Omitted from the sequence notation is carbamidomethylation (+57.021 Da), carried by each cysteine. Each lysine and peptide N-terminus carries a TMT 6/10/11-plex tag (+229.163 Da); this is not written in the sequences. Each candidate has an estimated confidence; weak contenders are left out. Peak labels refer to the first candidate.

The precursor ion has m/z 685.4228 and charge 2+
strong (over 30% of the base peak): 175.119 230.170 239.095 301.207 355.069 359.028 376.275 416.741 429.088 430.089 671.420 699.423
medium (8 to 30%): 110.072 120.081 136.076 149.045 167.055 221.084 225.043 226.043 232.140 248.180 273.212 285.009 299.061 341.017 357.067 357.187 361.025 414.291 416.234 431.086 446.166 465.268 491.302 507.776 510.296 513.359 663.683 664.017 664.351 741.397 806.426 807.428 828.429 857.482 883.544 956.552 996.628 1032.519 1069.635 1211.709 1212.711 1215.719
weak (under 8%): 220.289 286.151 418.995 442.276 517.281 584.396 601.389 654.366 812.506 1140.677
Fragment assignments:
y_1: 175.119
whole tag: 230.170
a_1: 273.212
y_2-17: 286.151
b_1: 301.207
y_3-17: 357.187
b_2: 414.291
b_3: 513.359
b_4: 584.396
y_6: 671.420
b_5: 699.423
b_6: 812.506
y_8: 857.482
b_7: 883.544
y_9: 956.552
b_8: 996.628
y_10: 1069.635
Top hit: ALVADLAIAQR
Confidence in the match: 0.99
PTMs: only the fixed ones
Bond coverage: 9 of 10
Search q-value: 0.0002
Precursor neutral mass: 1368.831 Da
Order taken from the database: A9-Q10

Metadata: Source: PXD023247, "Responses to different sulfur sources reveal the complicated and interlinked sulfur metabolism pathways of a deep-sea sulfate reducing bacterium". Species of origin: Oceanidesulfovibrio marinus. Sample conditions: run type: fraction series; strain: CS1; material: cells. The digestion used trypsin. Run on Q Exactive Plus, fragmented with HCD.